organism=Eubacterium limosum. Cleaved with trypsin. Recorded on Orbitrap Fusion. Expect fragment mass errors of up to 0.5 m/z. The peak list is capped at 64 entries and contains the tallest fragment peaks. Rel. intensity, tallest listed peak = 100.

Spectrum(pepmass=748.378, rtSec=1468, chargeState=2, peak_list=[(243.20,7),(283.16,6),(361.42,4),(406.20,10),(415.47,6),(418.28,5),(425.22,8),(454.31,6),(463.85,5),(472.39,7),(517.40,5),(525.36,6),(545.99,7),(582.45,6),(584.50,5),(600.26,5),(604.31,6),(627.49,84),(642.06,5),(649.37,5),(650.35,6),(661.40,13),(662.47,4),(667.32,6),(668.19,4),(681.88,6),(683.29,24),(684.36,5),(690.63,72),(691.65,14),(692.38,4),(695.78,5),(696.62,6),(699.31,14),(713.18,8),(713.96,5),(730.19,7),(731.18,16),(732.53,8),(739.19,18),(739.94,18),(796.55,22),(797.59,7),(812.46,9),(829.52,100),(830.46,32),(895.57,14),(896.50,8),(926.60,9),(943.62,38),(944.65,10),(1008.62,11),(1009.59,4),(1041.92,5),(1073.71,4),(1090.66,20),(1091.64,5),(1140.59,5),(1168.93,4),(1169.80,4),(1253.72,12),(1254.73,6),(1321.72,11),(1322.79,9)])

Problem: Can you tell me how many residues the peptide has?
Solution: Residue count: 13.

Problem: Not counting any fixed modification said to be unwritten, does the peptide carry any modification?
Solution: No modifications to list.

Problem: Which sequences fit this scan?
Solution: LEYFNPAGSVKDR, probability 99%

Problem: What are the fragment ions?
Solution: b2 = 243.20, b3 = 406.20, y8++ = 415.47, y3 = 418.28, y9++ = 472.39, y4 = 517.40, a4 = 525.36, y10++ = 545.99, y11++ = 627.49, b5-H2O = 649.37, b5-NH3 = 650.35, y6 = 661.40, y6 13C = 662.47, b5 = 667.32, y7 = 732.53, y8-NH3 = 812.46, y8 = 829.52, y8 13C = 830.46, y9-NH3 = 926.60, y9 = 943.62, y9 13C = 944.65, y10-NH3 = 1073.71, y10 = 1090.66, y10 13C = 1091.64, y11 = 1253.72, y11 13C = 1254.73, b12 = 1321.72, b12 13C = 1322.79

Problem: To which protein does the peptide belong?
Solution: Cysteine synthase (B2M23_08270, A0AAC9QTX2), residues 37 to 49; it is shared, with other genes numbering 2.